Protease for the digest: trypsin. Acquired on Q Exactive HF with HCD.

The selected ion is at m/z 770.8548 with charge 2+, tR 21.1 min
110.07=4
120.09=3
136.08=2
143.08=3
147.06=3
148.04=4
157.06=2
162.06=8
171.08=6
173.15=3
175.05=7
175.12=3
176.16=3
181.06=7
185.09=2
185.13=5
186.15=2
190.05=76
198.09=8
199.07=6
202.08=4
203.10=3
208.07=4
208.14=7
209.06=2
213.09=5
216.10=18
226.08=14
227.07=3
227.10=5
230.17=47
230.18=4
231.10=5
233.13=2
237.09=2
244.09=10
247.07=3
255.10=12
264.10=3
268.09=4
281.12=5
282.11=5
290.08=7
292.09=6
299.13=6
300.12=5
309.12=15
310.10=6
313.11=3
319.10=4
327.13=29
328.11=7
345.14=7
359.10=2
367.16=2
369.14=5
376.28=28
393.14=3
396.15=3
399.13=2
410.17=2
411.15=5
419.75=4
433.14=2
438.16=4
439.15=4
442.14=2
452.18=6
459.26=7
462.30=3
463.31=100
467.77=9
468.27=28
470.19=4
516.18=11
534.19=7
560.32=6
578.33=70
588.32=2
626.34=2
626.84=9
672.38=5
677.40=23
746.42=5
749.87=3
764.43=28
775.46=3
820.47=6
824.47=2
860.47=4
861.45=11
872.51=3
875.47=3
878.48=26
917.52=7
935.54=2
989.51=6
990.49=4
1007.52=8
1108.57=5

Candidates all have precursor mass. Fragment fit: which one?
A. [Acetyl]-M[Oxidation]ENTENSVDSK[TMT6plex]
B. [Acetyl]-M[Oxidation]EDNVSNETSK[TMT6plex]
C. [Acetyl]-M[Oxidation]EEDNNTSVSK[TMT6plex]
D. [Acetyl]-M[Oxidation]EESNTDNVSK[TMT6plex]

A, namely [Acetyl]-M[Oxidation]ENTENSVDSK[TMT6plex]. Count of matched b and y ions: 12 for A, 4 for B, 4 for C and 4 for D.

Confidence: near certain
Assigned peaks:
376.28: y1
463.31: y2
578.33: y3
677.40: y4
764.43: y5
878.48: y6
1007.52: y7
1108.57: y8
190.05: b1
319.10: b2
433.14: b3
534.19: b4
560.32: y3-H2O
746.42: y5-H2O
860.47: y6-H2O
861.45: y6-NH3
989.51: y7-H2O
990.49: y7-NH3
255.10: b2-CH4SO
369.14: b3-CH4SO
470.19: b4-CH4SO
516.18: b4-H2O
162.06: a1
198.09: int. NT-H2O
202.08: int. NS
203.10: int. TE-CO
213.09: int. TE-H2O
216.10: int. NT
226.08: int. EN-H2O
231.10: int. TE
244.09: int. EN
327.13: int. ENT-H2O
345.14: int. ENT
230.17: cleaved tag